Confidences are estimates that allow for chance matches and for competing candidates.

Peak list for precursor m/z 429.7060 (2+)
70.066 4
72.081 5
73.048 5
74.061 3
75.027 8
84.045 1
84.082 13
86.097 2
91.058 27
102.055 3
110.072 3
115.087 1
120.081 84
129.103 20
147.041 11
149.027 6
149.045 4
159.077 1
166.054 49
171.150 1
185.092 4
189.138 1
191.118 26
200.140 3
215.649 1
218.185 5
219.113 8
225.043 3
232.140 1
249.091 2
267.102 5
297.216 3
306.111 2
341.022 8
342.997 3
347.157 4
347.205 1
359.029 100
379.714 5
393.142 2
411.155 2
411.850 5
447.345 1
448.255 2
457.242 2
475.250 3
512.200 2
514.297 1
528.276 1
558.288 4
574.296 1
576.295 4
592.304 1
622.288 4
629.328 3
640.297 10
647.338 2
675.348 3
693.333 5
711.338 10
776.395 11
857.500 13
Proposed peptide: FAKTSGTM[+15.9949] (almost certain)
Modifications: oxidation on M8 | Precursor error: +2.5 ppm | Cleavages seen: 6 of 7 | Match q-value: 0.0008 | Species: Homo sapiens | Measured neutral mass: 857.397 Da | Order not fixed by the main ion series: S5-G6
What each peak is: 120.081 immonium F | 166.054 y1 | 191.118 a2 | 84.082 immonium K-17 | 711.338 y7 | 640.297 y6 | 219.113 b2 | 267.102 y2 | 693.333 y7-18 | 576.295 y6-64 | 622.288 y6-18 | 347.157 y4-64 | 675.348 b7-18 | 74.061 immonium T | 102.055 y1-64 | 200.140 AK internal | 647.338 y7-64 | 448.255 b4 | 393.142 y4-18 | 306.111 y3-18 | 512.200 y5 | 249.091 y2-18 | 411.155 y4 | 347.205 b3 | 592.304 b6 | 159.077 GT internal | 574.296 b6-18

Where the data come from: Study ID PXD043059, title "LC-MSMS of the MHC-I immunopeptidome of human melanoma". Source species: Homo sapiens. Conditions of this sample: extract: MHC class I immunoprecipitated peptides. Peptides analyzed as is, no protease digest. Instrument: orbitrap.